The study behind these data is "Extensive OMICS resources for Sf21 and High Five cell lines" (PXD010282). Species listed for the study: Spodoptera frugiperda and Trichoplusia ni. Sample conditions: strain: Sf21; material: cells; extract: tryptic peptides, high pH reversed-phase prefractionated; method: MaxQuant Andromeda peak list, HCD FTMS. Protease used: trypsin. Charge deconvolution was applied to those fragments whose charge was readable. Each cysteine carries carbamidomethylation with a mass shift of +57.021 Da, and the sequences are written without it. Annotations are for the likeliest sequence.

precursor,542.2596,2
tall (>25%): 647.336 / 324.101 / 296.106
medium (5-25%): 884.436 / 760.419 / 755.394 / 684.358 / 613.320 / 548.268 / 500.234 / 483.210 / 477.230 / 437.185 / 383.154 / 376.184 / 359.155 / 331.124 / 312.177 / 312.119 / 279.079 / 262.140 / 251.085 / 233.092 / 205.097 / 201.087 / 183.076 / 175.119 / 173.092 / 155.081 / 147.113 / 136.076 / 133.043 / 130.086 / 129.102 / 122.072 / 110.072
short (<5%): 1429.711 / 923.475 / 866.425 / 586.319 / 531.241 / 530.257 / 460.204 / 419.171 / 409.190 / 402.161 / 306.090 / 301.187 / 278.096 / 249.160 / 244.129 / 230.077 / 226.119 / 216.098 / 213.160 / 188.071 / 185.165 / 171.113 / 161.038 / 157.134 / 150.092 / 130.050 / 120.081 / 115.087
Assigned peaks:
  147.113 y1
  262.140 y2
  376.184 y3
  477.230 y4
  548.268 y5
  647.336 y6
  760.419 y7
  923.475 y8
  324.101 b2
  437.185 b3
  129.102 y1-H2O
  130.086 y1-NH3
  244.129 y2-H2O
  359.155 y3-NH3
  460.204 y4-NH3
  530.257 y5-H2O
  531.241 y5-NH3
  306.090 b2-H2O
  419.171 b3-H2O
  133.043 a1
  296.106 a2
  409.190 a3
  155.081 int. AT-H2O
  171.113 int. VA
  173.092 int. AT
  185.165 int. IV-CO
  213.160 int. IV
  216.098 int. TN
  230.077 int. ND
  331.124 int. TND
  402.161 int. ATND
  136.076 immonium Y
Best match: CYIVATNDK (0.99)
Modified residues: only the fixed ones
Molecular formula: C46H74N12O16S
Precursor error: -1.8 ppm
Matched intensity: 63%
Cleavages seen: 8 of 8
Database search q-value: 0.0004
Precursor neutral mass: 1082.505 Da
Order taken from the database: none